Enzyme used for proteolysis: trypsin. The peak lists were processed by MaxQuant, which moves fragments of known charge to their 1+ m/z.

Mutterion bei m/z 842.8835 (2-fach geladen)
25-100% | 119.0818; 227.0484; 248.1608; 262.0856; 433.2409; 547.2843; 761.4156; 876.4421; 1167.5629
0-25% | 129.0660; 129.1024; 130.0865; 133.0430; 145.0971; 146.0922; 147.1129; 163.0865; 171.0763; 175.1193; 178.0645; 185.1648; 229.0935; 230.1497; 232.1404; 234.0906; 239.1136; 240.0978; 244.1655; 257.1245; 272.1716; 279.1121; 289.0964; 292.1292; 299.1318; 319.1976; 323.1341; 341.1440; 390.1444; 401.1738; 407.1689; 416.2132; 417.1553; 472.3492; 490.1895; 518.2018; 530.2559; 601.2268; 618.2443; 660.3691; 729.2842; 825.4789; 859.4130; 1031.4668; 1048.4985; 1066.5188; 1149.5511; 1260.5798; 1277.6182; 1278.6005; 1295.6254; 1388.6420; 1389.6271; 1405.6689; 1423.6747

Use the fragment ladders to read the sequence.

For precursor m/z 842.8835 and charge 2+: neutral mass 1683.752 Da.

Start at 19.018 (water plus a proton) and follow the y series from the C-terminus:
y1 147.1129: +128.0951 = K
y2 248.1608: +101.0479 = T
y3 319.1976: +71.0368 = A
y4 433.2409: +114.0433 = N
y5 547.2843: +114.0434 = N
y6 660.3691: +113.0848 = L/I
y7 761.4156: +101.0465 = T
y8 876.4421: +115.0265 = D
y9 1066.5188: +190.0767 = W(+3.99)
y10 1167.5629: +101.0441 = T
y11 1295.6254: +128.0625 = Q
y12 1423.6747: +128.0493 = Q
Gap between the last y ion and the whole peptide (MH+): 261.09 = possibly C(+57.02) + T, or M(+15.99) + N (order not shown)

b series | from N-terminus | start H+ (1.007):
b2 262.0856: +261.0783 = possibly C(+57.02) + T, or M(+15.99) + N (order not shown)
b3 390.1444: +128.0588 = Q
b4 518.2018: +128.0574 = Q

Partial sequence: <gap 261.0783>QQTW(+3.99)DTLNNATK. Each L may be isoleucine.

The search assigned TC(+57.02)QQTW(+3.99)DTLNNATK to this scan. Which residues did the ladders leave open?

Gap 261.0783 -> TC(+57.02) (261.078)
The whole peptide comes to 1683.752 Da, against 1683.752 measured.

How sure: 90%
Peaks accounted for:
- b2, 262.0856
- y10, 1167.5629
- y5, 547.2843
- y7, 761.4156
- y8, 876.4421
- y2, 248.1608
- y4, 433.2409
- y1, 147.1129
- y11-NH3, 1278.6005
- y9, 1066.5188
- b3, 390.1444
- y6, 660.3691
- internal QQ, 257.1245
- a2, 234.0906
- y12-H2O, 1405.6689
- y3, 319.1976
- internal C(+57.02)Q, 289.0964
- y1-H2O, 129.1024
- y10-H2O, 1149.5511
- b4, 518.2018
- y5-NH3, 530.2559
- y1-NH3, 130.0865
- internal TW(+3.99), 292.1292
- imm C(cam), 133.0430
- y8-NH3, 859.4130
- y11, 1295.6254
- internal NN, 229.0935
- y12, 1423.6747
- internal C(+57.02)QQ, 417.1553
- y4-NH3, 416.2132
- y2-H2O, 230.1497
- y11-H2O, 1277.6182
- y9-H2O, 1048.4985